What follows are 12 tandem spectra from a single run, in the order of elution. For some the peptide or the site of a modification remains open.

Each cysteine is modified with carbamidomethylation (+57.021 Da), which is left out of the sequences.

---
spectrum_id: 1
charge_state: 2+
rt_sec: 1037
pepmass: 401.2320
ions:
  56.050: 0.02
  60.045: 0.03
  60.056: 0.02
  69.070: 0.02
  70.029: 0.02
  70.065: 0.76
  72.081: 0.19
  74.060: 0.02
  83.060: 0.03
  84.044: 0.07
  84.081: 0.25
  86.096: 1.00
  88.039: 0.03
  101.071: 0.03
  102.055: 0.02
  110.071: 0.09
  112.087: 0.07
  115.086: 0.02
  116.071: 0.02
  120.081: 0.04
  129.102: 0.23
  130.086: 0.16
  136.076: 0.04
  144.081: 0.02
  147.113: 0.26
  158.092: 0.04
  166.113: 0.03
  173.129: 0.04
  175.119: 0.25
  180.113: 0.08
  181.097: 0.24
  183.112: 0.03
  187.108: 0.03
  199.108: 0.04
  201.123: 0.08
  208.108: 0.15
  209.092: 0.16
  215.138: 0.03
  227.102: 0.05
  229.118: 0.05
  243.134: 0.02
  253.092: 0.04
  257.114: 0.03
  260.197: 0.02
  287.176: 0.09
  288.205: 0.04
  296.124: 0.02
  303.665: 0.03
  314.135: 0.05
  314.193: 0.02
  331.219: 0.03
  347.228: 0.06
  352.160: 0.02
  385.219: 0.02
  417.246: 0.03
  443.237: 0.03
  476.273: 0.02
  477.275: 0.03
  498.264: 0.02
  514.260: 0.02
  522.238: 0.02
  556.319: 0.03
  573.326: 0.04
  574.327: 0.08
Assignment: KAGQELR [75%]
Peak identities: immonium L/I at 86.096, y(1) at 175.119, immonium K-NH3 at 84.081, immonium R-NH3 at 112.087, immonium E-H2O at 84.044, y(1)-NH3 at 158.092, y(2) at 288.205, immonium Q at 101.071, b(2)-NH3 at 183.112, y(3) at 417.246, b(4) at 385.219, immonium E at 102.055, b(5) at 514.260

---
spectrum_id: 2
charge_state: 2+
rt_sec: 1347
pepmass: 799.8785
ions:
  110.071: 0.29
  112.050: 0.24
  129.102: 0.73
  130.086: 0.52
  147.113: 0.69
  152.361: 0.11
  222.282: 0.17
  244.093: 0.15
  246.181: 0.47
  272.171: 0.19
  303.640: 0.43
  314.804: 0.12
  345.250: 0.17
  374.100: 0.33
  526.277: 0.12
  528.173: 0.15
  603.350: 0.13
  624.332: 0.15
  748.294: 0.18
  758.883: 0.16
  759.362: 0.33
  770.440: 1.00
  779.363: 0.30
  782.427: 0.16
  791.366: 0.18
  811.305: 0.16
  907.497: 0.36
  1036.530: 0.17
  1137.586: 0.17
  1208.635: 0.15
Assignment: QDM(+15.99)ATEHPQAEVVK [99%]
Precursor error: +1.1 ppm
Backbone bonds with an ion: 8 of 13
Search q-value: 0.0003
Source protein: NK-tumor recognition protein (NKTR, P30414)
Peak identities: y(7) at 770.440, y(1)-H2O at 129.102, y(1) at 147.113, y(1)-NH3 at 130.086, y(2) at 246.181, y(8) at 907.497, b(3)-NH3 at 374.100, immonium H at 110.071, precursor-NH3^2 at 791.366, y(3) at 345.250, y(10) at 1137.586, b(7)-H2O at 811.305, y(11) at 1208.635, internal PQAEVV at 624.332, b(2) at 244.093

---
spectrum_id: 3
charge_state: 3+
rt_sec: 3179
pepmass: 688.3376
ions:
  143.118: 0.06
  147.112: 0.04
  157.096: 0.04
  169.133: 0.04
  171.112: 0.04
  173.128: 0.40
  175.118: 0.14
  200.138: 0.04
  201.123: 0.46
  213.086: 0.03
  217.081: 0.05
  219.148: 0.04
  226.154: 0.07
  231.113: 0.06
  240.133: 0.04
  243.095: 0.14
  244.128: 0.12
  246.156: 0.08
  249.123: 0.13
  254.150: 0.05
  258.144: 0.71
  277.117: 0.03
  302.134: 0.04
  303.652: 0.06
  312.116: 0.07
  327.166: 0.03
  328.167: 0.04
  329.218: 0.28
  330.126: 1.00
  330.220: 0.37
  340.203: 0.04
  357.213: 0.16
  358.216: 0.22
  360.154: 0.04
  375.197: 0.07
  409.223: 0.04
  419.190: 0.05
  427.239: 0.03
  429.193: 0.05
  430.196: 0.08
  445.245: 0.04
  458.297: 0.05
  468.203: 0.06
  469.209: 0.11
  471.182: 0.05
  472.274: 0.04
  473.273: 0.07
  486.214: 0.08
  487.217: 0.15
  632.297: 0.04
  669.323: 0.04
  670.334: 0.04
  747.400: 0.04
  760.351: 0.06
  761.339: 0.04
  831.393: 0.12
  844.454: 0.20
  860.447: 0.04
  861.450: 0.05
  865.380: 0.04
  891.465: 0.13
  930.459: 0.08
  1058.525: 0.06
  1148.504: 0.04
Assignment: EFTEAVEAKQVAQQEAER [90%]
Precursor error: -2.8 ppm
Backbone bonds with an ion: 8 of 17
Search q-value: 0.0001
Source protein: Prohibitin 1 (PHB1, P35232)
Peak identities: y(4)-NH3 at 487.217, y(1) at 175.118, a(2) at 249.123, y(7) at 831.393, y(8) at 930.459, y(3) at 375.197, y(6) at 760.351, y(9) at 1058.525, y(5) at 632.297, b(3)-H2O at 360.154, b(2) at 277.117

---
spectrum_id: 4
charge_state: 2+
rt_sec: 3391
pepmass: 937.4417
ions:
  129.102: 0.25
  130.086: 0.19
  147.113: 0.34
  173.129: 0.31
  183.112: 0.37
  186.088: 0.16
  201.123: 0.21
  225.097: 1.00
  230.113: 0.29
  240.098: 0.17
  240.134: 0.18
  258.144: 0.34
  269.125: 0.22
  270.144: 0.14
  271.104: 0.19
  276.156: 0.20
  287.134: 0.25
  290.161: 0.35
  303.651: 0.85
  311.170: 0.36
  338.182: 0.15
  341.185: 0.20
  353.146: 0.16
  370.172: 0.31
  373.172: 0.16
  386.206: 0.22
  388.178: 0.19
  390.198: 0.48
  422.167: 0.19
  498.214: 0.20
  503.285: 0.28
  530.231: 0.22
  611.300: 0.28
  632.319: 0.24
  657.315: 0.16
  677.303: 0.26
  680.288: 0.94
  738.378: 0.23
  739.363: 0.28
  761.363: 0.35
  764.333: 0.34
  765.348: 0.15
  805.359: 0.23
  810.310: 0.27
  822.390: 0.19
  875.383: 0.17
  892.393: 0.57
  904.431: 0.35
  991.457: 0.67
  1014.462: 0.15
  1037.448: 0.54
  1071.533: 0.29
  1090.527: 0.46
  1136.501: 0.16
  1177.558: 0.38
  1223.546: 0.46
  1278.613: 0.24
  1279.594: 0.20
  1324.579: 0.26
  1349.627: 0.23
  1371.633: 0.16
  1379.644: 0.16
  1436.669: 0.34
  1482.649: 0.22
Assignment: HSLCLQM(+15.99)QVEELNEK [99%]
Precursor error: -1.1 ppm
Backbone bonds with an ion: 12 of 14
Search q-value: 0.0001
Source protein: Calcium uniporter regulatory subunit MCUb, mitochondrial (MCUB, Q9NWR8)
Peak identities: b(2) at 225.097, y(3) at 390.198, y(6) at 761.363, y(2)-H2O at 258.144, y(1) at 147.113, y(9)-CH4SO at 1071.533, y(4) at 503.285, b(5) at 611.300, b(6) at 739.363, b(11)-H2O^2 at 677.303, y(1)-H2O at 129.102, y(5) at 632.319, b(4) at 498.214, y(2) at 276.156, b(7)-CH4SO at 822.390, y(1)-NH3 at 130.086, y(3)-NH3 at 373.172, b(8) at 1014.462, b(3) at 338.182

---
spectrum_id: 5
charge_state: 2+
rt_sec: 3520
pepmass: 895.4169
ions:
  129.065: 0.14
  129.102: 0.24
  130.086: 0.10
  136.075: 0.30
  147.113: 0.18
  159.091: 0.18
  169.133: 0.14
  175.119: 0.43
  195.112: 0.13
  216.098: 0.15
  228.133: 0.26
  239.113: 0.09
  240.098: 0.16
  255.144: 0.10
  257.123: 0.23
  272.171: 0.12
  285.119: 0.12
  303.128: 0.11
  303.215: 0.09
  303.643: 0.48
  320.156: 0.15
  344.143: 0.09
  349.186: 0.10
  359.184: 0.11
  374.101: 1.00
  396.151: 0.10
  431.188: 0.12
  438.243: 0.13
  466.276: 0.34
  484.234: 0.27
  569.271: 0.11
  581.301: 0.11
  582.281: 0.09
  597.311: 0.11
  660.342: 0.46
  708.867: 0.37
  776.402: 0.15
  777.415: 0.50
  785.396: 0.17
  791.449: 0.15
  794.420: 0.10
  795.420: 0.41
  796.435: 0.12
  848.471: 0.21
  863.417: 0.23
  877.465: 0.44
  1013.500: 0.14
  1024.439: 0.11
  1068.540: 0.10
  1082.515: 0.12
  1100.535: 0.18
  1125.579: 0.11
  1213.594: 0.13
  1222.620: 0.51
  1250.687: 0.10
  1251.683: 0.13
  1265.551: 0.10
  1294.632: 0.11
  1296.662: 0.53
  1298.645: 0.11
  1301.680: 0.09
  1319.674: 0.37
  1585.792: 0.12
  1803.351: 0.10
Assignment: (-17.03)-QDM(+15.99)PPPGGYGPIDYKR [99%]
Precursor error: +2.9 ppm
Backbone bonds with an ion: 11 of 15
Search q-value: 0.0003
Source protein: NADH dehydrogenase [ubiquinone] 1 alpha subcomplex subunit 13 (NDUFA13, Q9P0J0)
Peak identities: b(3) at 374.101, y(11) at 1222.620, y(12)^2 at 660.342, y(1) at 175.119, y(12) at 1319.674, y(13)^2 at 708.867, y(3) at 466.276, immonium Y at 136.075, precursor-CH4SO^2 at 863.417, y(7) at 848.471, y(6) at 791.449, internal PPPGGY at 569.271, y(4) at 581.301, y(10) at 1125.579, internal PPPG at 349.186, y(9) at 1068.540, y(2) at 303.215, y(12)-H2O at 1301.680

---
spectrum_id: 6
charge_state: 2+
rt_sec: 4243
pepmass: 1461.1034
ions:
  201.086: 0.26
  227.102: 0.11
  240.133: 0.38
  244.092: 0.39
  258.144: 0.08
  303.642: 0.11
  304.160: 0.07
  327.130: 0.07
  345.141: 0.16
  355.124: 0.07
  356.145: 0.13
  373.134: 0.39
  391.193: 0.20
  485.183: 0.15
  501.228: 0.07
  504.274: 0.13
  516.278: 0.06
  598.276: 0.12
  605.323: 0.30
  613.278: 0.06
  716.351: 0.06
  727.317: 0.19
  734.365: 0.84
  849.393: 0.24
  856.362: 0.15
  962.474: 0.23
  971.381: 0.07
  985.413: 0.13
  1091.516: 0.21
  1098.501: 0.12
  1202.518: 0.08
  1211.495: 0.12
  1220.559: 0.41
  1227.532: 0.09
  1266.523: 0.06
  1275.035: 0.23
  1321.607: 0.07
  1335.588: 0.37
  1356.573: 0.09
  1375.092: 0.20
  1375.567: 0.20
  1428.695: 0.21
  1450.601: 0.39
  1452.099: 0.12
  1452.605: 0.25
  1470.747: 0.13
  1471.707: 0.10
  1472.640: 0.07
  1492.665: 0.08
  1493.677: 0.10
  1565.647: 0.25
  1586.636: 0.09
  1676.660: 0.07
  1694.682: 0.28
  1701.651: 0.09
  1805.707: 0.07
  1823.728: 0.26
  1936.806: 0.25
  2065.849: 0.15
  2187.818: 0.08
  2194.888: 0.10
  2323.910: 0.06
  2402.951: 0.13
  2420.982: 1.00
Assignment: GDAEKPEEELEEDDDEELDETLSER [99%]
Precursor error: -6.3 ppm
Backbone bonds with an ion: 22 of 24
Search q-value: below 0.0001
Source protein: Mitochondrial import receptor subunit TOM22 homolog (TOMM22, Q9NS69)
Peak identities: y(20) at 2420.982, y(6) at 734.365, y(10) at 1220.559, b(3) at 244.092, b(4) at 373.134, y(12) at 1450.601, internal EK-H2O at 240.133, y(11) at 1335.588, y(5) at 605.323, y(14) at 1694.682, y(15) at 1823.728, internal AE at 201.086, y(13) at 1565.647, y(16) at 1936.806, precursor-NH3^2 at 1452.605, y(7) at 849.393, y(8) at 962.474, y(21)^2 at 1275.035, y(9) at 1091.516, y(23)^2 at 1375.092, y(3) at 391.193, b(7) at 727.317, a(4) at 345.141, y(17) at 2065.849, b(8) at 856.362, internal PEEE at 485.183, b(9) at 985.413, internal PEE at 356.145, y(4) at 504.274, y(20)-H2O at 2402.951, b(10) at 1098.501, precursor-H2O^2 at 1452.099, b(6) at 598.276, internal PE at 227.102, y(18) at 2194.888, b(11) at 1227.532, b(14) at 1586.636, b(15) at 1701.651, b(12) at 1356.573, internal EK at 258.144, b(5) at 501.228, y(15)-H2O at 1805.707, b(4)-H2O at 355.124, y(14)-H2O at 1676.660, y(2) at 304.160, y(21)-NH3^2 at 1266.523, y(6)-H2O at 716.351, y(19) at 2323.910

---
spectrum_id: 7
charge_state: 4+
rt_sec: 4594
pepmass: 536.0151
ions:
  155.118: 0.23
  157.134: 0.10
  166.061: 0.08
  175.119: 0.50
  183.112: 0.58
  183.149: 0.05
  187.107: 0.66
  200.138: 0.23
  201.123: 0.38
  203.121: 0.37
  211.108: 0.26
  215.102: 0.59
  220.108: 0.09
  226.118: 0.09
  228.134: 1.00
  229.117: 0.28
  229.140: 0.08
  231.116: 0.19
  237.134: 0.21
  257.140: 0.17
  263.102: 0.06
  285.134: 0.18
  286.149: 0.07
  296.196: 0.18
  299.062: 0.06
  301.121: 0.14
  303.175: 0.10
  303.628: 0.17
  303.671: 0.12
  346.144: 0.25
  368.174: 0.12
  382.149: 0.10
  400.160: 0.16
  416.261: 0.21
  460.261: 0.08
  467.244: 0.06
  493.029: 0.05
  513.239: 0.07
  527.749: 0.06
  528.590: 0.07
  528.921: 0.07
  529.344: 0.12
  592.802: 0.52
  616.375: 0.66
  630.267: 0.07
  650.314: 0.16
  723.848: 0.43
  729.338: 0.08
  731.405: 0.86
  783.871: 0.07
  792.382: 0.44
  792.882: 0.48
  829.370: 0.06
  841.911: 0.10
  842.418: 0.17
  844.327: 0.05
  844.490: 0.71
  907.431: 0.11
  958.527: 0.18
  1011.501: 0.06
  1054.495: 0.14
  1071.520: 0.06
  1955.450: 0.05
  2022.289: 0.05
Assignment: IDVMVHFDLPQQEERER [99%]
Precursor error: -2.7 ppm
Backbone bonds with an ion: 10 of 16
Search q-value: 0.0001
Source protein: ATPase family AAA domain-containing protein 3B (ATAD3B, Q5T9A4)
Peak identities: y(9)^2 at 592.802, y(1) at 175.119, y(12)^2 13C at 792.882, y(12)^2 at 792.382, y(11)^2 at 723.848, a(2) at 201.123, b(2) at 229.117, b(2)-H2O at 211.108, internal DVM at 346.144, b(7) at 842.418, y(10)^2 at 650.314, internal HFD at 400.160, y(8)-NH3 at 1054.495, internal MVH at 368.174, y(14)^2 at 907.431, y(13)^2 at 841.911, y(3) at 460.261, y(12)-NH3^2 at 783.871, y(12)^3 13C at 528.921, internal HFDL at 513.239, y(2)-H2O at 286.149, y(12)^3 at 528.590, y(8)-NH3^2 at 527.749, y(8) at 1071.520, internal VMVH at 467.244, y(6)-NH3 at 829.370
Probable second peptide in the scan: LNIDSIIQR (2+), giving b(2) at 228.134, y(2) at 303.175, y(3) at 416.261, y(4) at 529.344, y(5) at 616.375, y(6) at 731.405, y(7) at 844.490, y(8) at 958.527

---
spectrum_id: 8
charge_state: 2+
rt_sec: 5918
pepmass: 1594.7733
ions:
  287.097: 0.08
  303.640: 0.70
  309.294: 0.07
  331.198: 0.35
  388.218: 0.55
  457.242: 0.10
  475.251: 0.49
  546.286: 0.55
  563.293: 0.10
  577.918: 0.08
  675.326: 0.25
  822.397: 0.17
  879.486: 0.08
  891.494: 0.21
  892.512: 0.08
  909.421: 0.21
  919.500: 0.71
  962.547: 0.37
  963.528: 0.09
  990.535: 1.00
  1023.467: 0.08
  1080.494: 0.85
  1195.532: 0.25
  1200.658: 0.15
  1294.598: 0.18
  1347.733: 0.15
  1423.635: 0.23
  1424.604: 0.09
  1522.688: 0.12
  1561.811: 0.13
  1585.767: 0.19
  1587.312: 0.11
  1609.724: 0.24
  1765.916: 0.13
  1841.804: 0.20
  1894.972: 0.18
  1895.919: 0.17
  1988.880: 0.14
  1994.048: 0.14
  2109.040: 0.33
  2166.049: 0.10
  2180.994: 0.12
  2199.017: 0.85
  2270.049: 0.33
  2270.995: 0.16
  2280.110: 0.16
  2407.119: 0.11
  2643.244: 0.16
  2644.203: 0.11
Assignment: LVSQTGPVHAPIFTMSVEVDGNSFEASGPSK [99%]
Precursor error: -5.5 ppm
Backbone bonds with an ion: 19 of 30
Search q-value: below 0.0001
Source protein: Interleukin enhancer-binding factor 3 (ILF3, Q12906)
Peak identities: b(10) at 990.535, y(21) at 2199.017, y(11) at 1080.494, b(9) at 919.500, y(6) at 546.286, y(4) at 388.218, y(5) at 475.251, y(3) at 331.198, y(22) at 2270.049, b(20) at 2109.040, y(12) at 1195.532, y(7) at 675.326, y(16) at 1609.724, y(14) at 1423.635, a(9) at 891.494, y(9) at 909.421, y(18) at 1841.804, precursor-H2O^2 at 1585.767, y(13) at 1294.598, b(18) at 1894.972, y(8) at 822.397, b(25) at 2643.244, b(22) at 2280.110, b(12) at 1200.658, b(13) at 1347.733, y(19) at 1988.880, b(19) at 1994.048, b(15)-H2O at 1561.811, b(17) at 1765.916, y(15) at 1522.688, y(21)-H2O at 2180.994, y(23) at 2407.119, b(21) at 2166.049, y(5)-H2O at 457.242, internal DGN at 287.097, y(10) at 1023.467

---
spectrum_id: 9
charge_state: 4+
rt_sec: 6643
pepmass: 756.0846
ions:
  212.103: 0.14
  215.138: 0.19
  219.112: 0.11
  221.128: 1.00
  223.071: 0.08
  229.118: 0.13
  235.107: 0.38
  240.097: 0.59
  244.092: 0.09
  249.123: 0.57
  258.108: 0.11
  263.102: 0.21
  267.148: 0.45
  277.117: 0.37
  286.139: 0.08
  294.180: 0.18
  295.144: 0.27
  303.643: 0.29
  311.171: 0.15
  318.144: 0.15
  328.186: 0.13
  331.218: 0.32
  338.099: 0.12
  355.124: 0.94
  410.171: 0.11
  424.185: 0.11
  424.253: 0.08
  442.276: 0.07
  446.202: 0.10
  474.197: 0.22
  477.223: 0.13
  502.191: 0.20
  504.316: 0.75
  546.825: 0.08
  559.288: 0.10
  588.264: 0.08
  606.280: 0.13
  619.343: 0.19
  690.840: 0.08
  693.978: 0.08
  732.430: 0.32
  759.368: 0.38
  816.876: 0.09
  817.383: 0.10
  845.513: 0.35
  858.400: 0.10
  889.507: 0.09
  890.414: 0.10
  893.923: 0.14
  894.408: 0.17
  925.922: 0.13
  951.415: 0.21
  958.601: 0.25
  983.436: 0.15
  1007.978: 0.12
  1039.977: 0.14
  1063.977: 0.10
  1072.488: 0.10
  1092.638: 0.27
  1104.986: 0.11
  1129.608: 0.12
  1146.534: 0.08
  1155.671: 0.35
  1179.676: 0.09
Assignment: EQDFFFELDAM(+15.99)DHLQSFIADCDRR [90%]
Precursor error: +0.8 ppm
Backbone bonds with an ion: 9 of 23
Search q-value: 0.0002
Source protein: Putative RNA-binding protein Luc7-like 2 (LUC7L2, Q9Y383)
Peak identities: b(3)-H2O at 355.124, b(2)-H2O at 240.097, y(12)^2 at 759.368, y(2) at 331.218, y(4)^2 at 303.643, b(4)-H2O at 502.191, y(16)^2 at 983.436, y(17)^2 at 1039.977, y(15)-CH4SO^2 at 893.923, y(4) at 606.280, y(15)^2 at 925.922, y(17)-CH4SO^2 at 1007.978, internal FFE at 424.185, internal DFF at 410.171, b(2) at 258.108, y(13)^2 13C at 817.383, y(13)^2 at 816.876, y(11)^2 at 690.840, y(4)-H2O at 588.264

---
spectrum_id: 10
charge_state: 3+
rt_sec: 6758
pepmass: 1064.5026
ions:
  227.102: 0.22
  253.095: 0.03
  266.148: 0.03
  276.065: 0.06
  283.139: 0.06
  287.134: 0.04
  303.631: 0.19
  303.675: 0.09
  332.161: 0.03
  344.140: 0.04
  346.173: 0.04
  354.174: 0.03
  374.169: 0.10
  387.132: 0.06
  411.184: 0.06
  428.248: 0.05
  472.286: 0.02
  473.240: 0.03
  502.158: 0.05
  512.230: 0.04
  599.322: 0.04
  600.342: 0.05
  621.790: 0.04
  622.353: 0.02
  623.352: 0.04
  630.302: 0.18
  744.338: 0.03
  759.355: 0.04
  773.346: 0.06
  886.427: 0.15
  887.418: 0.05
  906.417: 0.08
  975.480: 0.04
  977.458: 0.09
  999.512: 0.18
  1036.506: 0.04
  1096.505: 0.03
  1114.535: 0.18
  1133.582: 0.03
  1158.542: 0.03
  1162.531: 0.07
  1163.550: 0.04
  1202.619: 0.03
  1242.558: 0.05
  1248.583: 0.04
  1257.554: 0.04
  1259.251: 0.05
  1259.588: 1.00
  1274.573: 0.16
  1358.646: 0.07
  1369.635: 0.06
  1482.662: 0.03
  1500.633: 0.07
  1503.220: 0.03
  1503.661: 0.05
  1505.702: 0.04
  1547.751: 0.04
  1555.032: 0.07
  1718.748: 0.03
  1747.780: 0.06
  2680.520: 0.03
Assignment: SVPPTDFSQLIDCPEFVPGQAFCSHTVR [90%]
Precursor error: +0.2 ppm
Backbone bonds with an ion: 10 of 27
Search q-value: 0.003
Source protein: Isoform 3 of La-related protein 1B (LARP1B, Q659C4-3)
Peak identities: y(11) at 1259.588, y(11)^2 at 630.302, internal PEF at 374.169, y(8) at 977.458, y(7) at 906.417, y(10) at 1162.531, y(12) at 1358.646, internal PPTD at 411.184, internal PGQ at 283.139, internal CPE at 387.132, internal DCPE at 502.158, y(11)-NH3 at 1242.558, y(11)-NH3^2 at 621.790, y(6) at 759.355, y(13) at 1505.702, y(5) at 599.322, y(26)^2 at 1503.220, internal PGQA at 354.174, b(3)-H2O at 266.148, b(7) at 744.338, internal PEFV at 473.240

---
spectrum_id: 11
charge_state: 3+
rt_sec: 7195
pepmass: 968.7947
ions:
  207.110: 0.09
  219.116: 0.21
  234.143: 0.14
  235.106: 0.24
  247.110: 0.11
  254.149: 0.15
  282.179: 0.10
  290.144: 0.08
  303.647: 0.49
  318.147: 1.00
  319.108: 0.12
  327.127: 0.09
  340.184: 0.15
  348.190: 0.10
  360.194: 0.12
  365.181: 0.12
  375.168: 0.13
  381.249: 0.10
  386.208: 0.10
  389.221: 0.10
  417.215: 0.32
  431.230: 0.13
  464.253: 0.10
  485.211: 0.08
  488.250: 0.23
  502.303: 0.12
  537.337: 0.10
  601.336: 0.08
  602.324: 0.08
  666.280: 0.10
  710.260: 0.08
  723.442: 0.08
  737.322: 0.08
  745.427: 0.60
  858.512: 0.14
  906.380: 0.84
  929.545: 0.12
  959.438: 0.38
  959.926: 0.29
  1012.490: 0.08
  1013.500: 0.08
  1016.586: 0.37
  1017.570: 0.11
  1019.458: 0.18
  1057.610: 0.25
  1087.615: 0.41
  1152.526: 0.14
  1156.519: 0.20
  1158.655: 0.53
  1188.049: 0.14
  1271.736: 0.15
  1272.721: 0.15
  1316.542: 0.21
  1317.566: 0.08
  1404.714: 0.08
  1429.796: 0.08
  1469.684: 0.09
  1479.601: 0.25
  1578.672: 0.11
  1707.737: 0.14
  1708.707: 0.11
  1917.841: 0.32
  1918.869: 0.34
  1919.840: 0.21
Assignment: GIM(+15.99)VLAGDTLPIEVYCHLPVMCEDR [99%]
Precursor error: -2.3 ppm
Backbone bonds with an ion: 14 of 24
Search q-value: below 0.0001
Source protein: H/ACA ribonucleoprotein complex subunit 2 (NHP2, Q9NX24)
Peak identities: b(3) at 318.147, y(7) at 906.380, y(15)^2 at 959.438, y(15) at 1917.841, b(4) at 417.215, y(11) at 1479.601, y(10) at 1316.542, y(9) at 1156.519, y(8) at 1019.458, b(3)-CH4SO at 254.149, internal PIE at 340.184, y(13) at 1707.737, y(20)^2 at 1188.049, y(19)^2 at 1152.526, internal M(+15.99)VLA at 431.230, internal IM(+15.99)V at 360.194, y(12) at 1578.672, b(6)-CH4SO at 537.337, a(4) at 389.221, y(5) at 710.260, b(6) at 601.336, y(2) at 290.144
Probable second peptide in the scan: YAICSALAASALPALVMSK (2+), giving y(2) at 234.143, b(2) at 235.106, b(3) at 348.190, y(3) at 365.181, y(4) at 464.253, y(7) at 745.427, y(8) at 858.512, y(9) at 929.545, y(11) at 1087.615, y(12) at 1158.655, y(13) at 1271.736, y(15) at 1429.796

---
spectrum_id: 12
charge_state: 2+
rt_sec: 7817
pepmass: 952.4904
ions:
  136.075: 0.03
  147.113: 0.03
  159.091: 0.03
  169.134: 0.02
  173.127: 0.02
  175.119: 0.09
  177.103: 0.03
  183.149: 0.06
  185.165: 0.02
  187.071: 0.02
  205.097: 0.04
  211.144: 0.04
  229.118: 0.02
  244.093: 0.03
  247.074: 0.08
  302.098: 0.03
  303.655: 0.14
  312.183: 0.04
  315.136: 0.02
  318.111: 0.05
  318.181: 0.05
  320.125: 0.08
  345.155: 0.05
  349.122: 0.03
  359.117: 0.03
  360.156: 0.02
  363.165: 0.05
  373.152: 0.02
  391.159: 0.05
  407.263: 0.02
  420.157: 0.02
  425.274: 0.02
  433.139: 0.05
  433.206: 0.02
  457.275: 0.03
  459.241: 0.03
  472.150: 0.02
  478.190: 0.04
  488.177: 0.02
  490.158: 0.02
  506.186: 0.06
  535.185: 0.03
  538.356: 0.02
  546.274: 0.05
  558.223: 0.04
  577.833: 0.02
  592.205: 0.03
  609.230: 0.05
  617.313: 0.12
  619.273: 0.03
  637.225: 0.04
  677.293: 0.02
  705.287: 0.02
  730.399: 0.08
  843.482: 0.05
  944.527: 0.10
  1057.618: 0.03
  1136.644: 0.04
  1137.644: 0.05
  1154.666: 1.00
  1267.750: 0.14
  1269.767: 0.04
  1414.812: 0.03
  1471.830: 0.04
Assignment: MDADGFLPITLIASFHR [99%]
Precursor error: +0.0 ppm
Backbone bonds with an ion: 15 of 16
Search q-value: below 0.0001
Source protein: La-related protein 1 (LARP1, Q6PKG0)
Peak identities: y(10) at 1154.666, y(11) at 1267.750, y(5) at 617.313, y(8) at 944.527, y(1) at 175.119, internal DGF at 320.125, b(2) at 247.074, y(6) at 730.399, internal LP-CO at 183.149, y(7) at 843.482, b(4) at 433.139, a(6) at 609.230, y(10)-NH3 at 1137.644, internal ADGF at 391.159, internal GFL at 318.181, b(3) at 318.111, y(4) at 546.274, internal LP at 211.144, y(2) at 312.183, y(13) at 1471.830, b(6) at 637.225, internal GF at 205.097, y(10)-H2O at 1136.644, internal ADG at 244.093, y(12) at 1414.812, y(9) at 1057.618, internal DAD at 302.098, internal DADG at 359.117, y(3) at 459.241, internal GF-CO at 177.103, internal LPIT at 425.274, b(5) at 490.158, internal PITLI at 538.356, y(10)^2 at 577.833, internal DA at 187.071, internal DGFL at 433.206, b(5)-H2O at 472.150

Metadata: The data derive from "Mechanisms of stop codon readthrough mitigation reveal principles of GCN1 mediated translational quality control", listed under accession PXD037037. The study covers Caenorhabditis elegans and Homo sapiens. Proteolysis was carried out with trypsin. Setup: Q Exactive HF, HCD.